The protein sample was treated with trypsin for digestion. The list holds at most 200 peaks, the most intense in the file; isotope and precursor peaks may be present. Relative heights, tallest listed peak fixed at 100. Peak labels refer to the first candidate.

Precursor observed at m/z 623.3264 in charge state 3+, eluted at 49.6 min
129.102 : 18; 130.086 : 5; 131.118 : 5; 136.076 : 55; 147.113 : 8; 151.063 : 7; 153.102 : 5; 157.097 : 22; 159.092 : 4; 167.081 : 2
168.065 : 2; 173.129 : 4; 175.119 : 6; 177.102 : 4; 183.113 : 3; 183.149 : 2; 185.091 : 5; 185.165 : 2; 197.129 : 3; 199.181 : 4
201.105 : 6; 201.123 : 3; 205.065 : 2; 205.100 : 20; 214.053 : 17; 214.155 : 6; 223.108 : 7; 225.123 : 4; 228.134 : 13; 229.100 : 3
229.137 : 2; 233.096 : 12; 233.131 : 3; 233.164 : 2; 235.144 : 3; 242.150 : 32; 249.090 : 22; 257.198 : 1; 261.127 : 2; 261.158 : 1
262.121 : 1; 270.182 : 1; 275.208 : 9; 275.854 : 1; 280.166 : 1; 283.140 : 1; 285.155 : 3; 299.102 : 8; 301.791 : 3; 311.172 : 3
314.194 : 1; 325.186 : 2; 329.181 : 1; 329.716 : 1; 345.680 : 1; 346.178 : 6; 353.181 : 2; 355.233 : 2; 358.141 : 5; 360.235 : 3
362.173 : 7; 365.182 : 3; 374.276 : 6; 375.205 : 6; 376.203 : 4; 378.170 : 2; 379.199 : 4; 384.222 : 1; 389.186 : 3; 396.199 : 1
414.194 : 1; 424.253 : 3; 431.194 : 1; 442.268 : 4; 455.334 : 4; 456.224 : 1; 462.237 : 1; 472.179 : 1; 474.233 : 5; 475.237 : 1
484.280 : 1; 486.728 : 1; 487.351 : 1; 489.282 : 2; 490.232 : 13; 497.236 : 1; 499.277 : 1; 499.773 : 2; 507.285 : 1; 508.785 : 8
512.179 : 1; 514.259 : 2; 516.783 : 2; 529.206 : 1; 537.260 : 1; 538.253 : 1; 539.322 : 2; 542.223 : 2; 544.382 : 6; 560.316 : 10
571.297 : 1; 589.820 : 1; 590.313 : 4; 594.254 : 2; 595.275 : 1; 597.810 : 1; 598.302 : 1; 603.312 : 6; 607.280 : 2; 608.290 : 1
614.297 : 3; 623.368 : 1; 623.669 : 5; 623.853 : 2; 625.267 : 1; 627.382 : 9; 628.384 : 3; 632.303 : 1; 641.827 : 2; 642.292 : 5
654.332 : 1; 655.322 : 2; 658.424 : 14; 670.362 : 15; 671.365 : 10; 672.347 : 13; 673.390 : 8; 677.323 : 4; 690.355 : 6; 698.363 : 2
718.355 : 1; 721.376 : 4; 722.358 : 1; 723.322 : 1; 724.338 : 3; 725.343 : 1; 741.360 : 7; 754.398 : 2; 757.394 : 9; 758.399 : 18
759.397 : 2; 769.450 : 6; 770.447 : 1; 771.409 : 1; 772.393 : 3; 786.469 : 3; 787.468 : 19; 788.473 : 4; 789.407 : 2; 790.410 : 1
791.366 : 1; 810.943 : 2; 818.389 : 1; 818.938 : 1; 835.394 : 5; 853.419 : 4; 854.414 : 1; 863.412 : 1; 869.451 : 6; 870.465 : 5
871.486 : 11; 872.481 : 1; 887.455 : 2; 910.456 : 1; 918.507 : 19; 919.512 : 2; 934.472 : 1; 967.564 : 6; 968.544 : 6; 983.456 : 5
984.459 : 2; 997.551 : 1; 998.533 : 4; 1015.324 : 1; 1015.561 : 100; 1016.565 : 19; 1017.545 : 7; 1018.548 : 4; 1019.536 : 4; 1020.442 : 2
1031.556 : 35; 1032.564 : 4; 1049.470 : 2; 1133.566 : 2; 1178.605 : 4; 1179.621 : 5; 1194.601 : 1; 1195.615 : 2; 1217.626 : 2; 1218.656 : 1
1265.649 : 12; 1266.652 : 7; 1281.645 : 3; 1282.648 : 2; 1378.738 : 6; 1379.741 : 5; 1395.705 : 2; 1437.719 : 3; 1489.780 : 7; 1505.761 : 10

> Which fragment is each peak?
- y1+ +K, 147.113
- y2+ +K, 275.208
- y3+ +V, 374.276
- y5+ +GI, 544.382
- y6+ +N, 658.424
- y6++, 329.716
- y7+ +E, 787.468
- y8+ +M, 918.507
- y9+ +P, 1015.561
- y10++ +Y, 589.820
- y11+ +S, 1265.649
- y12+ +I, 1378.738
- b2+ +TM(ox), 249.090
- b3+ +L, 362.173
- b4+ +Q, 490.232
- b5+ +I, 603.312
- b6+ +S, 690.355
- b7+ +Y, 853.419
- y1-H2O+, 129.102
- y1-NH3+, 130.086
- y2-H2O+, 257.198
- y7-H2O+, 769.450
- y9-H2O+, 997.551
- y9-NH3+, 998.533
- y9-H2O++, 499.277
- y9-NH3++, 499.773
- y13-NH3+, 1489.780
- b2-CH4SO+, 185.091
- b5-CH4SO+, 539.322
- b7-H2O+, 835.394
- a4+, 462.237
- int(IS-CO), 173.129
- int(IS-H2O), 183.113
- int(PM-CO), 201.105
- int(IS), 201.123
- int(LQ-CO), 214.155
- int(PM), 229.100
- int(M(ox)L-CO), 233.131
- int(LQ), 242.150
- int(M(ox)L), 261.127
- int(GIV), 270.182
- int(NGI), 285.155
- int(QIS-H2O), 311.172
- int(QIS), 329.181
- int(LQI), 355.233
- int(PME), 358.141
- int(NGIV), 384.222
- int(M(ox)LQ), 389.186
- int(LQIS), 442.268
- int(PMENG), 529.206
- int(PMENGI), 642.292
- imm Y, 136.076
- y7-H2O+ isotope, 770.447
- y7+ isotope, 788.473
- y8+ isotope, 919.512
- y9+ isotope, 1016.565
- y11+ isotope, 1266.652
- y12+ isotope, 1379.741

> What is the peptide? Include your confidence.
TM(ox)LQISYPMENGIVKK (99%)
Likely co-fragmented peptide: INFLSPGQGVGR [z=2] - y1+ 175.119, b2+ 228.134, b3+ 375.205, y7+ 670.362, y8+ 757.394, y10+ 1017.545